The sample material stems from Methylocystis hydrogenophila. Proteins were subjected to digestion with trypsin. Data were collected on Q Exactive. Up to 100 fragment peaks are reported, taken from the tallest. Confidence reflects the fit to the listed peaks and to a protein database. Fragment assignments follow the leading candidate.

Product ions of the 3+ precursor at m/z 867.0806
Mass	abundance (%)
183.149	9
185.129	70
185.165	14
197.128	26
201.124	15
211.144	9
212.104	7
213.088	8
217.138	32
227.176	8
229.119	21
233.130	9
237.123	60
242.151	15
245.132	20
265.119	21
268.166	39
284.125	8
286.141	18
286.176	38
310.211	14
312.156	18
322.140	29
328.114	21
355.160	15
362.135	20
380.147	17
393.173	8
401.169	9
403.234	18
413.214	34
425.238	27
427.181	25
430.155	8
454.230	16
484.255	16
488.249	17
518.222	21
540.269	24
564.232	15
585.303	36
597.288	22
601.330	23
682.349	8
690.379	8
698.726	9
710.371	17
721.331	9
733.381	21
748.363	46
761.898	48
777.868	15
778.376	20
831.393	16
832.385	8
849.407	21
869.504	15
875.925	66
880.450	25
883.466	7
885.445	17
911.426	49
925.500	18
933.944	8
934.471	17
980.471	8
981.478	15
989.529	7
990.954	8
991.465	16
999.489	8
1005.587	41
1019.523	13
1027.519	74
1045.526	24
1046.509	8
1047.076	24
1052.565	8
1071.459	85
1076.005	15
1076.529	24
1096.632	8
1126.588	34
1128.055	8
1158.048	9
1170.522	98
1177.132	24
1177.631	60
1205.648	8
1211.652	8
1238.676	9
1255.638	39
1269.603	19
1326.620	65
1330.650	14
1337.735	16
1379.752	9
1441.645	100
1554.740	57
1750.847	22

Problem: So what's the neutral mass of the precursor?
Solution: Subtract 1.00728 from the m/z and multiply the result by 3: 2598.220 Da.

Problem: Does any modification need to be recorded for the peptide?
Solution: Yes. The peptide carries the following: carbamidomethylation on C16.

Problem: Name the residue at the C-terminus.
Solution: The residue is lysine (K).

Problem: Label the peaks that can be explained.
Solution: y3 at 413.214; y4 at 484.255; y5 at 585.303; y6 at 748.363; y7 at 911.426; y8 at 1071.459; y9 at 1170.522; y10 at 1269.603; y11 at 1326.620; y12 at 1441.645; y12++ at 721.331; y13 at 1554.740; y13++ at 777.868; y15 at 1750.847; y15++ at 875.925; y17++ at 990.954; y19++ at 1076.005; b2 at 185.129; b3 at 286.176; b8 at 849.407; b10 at 1045.526; b13 at 1330.650; b3-H2O at 268.166; b5-H2O at 488.249; b6-H2O at 601.330; b8-H2O at 831.393; b10-H2O at 1027.519; b12-H2O at 1255.638; int(PV) at 197.128; int(ID-CO) at 201.124; int(DP) at 213.088; int(ID) at 229.119; int(TY-CO) at 237.123; int(TY) at 265.119; int(GID) at 286.141; int(PVI) at 310.211; int(DPV) at 312.156; int(TYG) at 322.140; int(DDP) at 328.114; int(GIDD) at 401.169; int(DPVI) at 425.238; int(DDPV) at 427.181; y13++ isotope at 778.376

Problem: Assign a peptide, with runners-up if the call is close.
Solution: LATYGIDDPVIDGVVC[Carbamidomethyl]YYTAHEK (firm, 99%)

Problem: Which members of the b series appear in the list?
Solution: b2, b3, b8, b10 and b13.

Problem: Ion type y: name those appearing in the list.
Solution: y3, y4, y5, y6, y7, y8, y9, y10, y11, y12, y13, y15, y17 and y19.

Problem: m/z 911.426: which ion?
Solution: Peak at m/z 911.426, assigned y7: the last 7 residues (YYTAHEK), charge 1+.

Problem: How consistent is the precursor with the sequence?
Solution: Compared with the calculated m/z (867.0843), the error amounts to -4.3 ppm.